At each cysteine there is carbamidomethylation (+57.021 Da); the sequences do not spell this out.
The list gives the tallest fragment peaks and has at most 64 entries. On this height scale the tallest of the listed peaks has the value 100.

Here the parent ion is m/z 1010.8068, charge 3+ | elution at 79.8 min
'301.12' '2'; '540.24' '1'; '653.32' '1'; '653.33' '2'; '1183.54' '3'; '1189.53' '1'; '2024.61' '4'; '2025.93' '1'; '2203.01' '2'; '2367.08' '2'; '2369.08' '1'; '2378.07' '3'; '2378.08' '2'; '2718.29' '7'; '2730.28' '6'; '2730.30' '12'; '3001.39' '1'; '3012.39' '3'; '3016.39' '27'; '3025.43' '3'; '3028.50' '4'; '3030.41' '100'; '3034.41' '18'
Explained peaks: 2203.01: y(19)+, 1183.54: y(20)++, 2730.28: y(24)+, 301.12: b(4)+, 3030.41: precursor+
Assignment: GGGEPAT(-h2o)IYFDNSQTGWYLGMDKDGQLK (confidence 0.35); else none of these (confidence 0.65)
Precursor neutral mass: 3029.399 Da

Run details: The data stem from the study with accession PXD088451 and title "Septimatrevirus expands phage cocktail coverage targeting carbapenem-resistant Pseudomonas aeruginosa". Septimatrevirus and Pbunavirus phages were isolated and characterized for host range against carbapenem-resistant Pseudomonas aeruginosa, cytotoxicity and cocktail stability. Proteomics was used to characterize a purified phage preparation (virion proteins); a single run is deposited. Proteins were cut into peptides with trypsin. Instrument used: timsTOF HT.